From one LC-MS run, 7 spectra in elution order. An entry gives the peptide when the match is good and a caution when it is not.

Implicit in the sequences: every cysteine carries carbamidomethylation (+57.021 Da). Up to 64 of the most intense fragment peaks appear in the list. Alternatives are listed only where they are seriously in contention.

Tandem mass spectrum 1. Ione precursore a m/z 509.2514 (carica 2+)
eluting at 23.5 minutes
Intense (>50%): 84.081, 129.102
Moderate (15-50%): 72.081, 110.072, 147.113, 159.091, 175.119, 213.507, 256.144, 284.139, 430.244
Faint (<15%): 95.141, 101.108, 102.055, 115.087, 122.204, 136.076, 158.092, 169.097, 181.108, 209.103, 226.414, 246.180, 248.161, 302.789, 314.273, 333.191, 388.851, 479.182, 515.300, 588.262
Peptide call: KTENDPWK 55% or something else 45%
Explained peaks: 84.081 -> imm(K-NH3) | 129.102 -> y1-H2O | 147.113 -> y1 | 430.244 -> y3 | 159.091 -> imm(W) | 333.191 -> y2 | 102.055 -> imm(E) | 588.262 -> b5 | 101.108 -> a1

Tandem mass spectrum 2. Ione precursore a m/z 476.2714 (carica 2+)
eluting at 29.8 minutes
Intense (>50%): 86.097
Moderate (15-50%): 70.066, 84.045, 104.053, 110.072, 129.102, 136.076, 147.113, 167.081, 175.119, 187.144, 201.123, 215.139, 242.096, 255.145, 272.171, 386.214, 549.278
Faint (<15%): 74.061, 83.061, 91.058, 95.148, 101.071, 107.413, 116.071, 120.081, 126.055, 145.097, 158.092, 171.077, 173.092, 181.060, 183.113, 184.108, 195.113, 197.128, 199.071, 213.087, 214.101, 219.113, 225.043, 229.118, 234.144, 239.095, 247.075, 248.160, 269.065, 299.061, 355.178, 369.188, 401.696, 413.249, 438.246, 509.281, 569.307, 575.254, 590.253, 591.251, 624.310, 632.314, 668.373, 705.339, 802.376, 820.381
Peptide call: not identified

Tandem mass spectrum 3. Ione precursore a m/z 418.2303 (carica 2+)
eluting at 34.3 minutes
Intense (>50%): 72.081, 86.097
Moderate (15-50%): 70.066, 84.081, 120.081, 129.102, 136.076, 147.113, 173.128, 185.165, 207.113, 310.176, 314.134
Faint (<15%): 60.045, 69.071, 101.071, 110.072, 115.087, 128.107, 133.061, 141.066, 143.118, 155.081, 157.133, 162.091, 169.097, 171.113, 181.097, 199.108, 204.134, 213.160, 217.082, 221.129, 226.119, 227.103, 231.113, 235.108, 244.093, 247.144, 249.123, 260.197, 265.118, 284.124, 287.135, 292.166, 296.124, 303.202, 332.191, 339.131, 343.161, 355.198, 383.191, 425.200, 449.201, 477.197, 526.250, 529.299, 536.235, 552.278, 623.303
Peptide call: VIPTDYK 75% or something else 25%
Explained peaks: 86.097 -> imm(L/I) | 72.081 -> imm(V) | 185.165 -> a2 | 70.066 -> imm(P) | 310.176 -> y2 | 147.113 -> y1 | 136.076 -> imm(Y) | 129.102 -> y1-H2O | 314.134 -> int PTD | 84.081 -> imm(K-NH3) | 296.124 -> int PTD-H2O | 199.108 -> int PT | 213.160 -> b2 | 171.113 -> int PT-CO | 425.200 -> y3 | 292.166 -> y2-H2O | 181.097 -> int PT-H2O | 526.250 -> y4 | 623.303 -> y5 | 217.082 -> int TD | 477.197 -> int PTDY

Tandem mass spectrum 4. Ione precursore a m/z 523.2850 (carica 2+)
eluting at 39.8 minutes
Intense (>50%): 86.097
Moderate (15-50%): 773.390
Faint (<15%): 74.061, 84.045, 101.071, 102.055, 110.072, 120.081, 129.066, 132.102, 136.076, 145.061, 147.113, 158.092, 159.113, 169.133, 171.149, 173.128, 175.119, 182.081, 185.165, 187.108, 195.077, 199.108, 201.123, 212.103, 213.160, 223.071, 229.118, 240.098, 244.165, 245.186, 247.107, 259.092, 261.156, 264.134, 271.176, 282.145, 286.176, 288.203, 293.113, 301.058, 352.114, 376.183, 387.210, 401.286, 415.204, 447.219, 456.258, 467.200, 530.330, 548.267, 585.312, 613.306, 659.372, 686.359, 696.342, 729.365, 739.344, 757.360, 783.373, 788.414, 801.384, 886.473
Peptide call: SVAEGGGKVNK 60% or something else 40%
Explained peaks: 187.108 -> b2 | 159.113 -> a2 | 84.045 -> imm(E-H2O) | 102.055 -> imm(E) | 147.113 -> y1 | 788.414 -> y8 | 659.372 -> y7 | 261.156 -> y2 | 686.359 -> b8

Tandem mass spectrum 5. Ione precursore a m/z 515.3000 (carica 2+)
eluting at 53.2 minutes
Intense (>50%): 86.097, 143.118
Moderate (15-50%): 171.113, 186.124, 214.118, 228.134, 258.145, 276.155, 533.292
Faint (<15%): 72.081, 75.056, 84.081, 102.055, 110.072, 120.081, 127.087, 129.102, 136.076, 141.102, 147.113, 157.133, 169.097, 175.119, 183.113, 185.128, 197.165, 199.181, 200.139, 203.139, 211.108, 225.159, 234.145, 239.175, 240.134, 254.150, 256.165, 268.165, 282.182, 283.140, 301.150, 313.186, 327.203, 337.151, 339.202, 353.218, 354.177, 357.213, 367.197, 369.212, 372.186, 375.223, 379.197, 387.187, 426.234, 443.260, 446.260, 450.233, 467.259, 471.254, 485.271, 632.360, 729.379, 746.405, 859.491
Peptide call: no confident match

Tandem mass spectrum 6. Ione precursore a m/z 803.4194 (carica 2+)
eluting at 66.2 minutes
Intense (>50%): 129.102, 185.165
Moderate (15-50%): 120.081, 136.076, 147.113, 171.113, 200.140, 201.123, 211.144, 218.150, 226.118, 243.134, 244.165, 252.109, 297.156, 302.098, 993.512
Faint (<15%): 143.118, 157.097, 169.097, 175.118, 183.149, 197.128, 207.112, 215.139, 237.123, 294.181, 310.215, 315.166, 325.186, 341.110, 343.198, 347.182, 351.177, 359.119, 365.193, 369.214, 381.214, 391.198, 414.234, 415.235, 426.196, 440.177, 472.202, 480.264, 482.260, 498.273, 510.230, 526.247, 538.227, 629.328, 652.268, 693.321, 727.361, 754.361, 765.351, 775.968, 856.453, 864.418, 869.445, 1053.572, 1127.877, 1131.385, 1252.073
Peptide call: not identified

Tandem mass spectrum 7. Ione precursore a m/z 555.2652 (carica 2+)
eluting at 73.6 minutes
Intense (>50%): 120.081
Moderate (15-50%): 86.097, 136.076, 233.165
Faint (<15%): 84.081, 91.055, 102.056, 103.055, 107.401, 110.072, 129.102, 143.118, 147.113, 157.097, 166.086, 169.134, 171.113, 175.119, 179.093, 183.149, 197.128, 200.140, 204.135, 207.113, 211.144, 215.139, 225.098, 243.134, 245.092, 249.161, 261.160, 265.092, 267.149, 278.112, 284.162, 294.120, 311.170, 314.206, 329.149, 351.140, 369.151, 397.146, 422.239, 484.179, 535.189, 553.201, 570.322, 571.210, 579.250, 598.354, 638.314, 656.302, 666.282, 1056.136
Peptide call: no peptide assigned

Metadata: The sample was prepared from Saccharomyces cerevisiae. Baker's yeast strains (wild type, RPN4 deletion, and reduced-proteasome PRE1 promoter mutant) were exposed briefly to ethanol. The proteomes were compared to see how the ubiquitin-proteasome system and Rpn4 shape the ethanol stress response. enzyme=trypsin. Measurements were performed with Q Exactive HF as the instrument.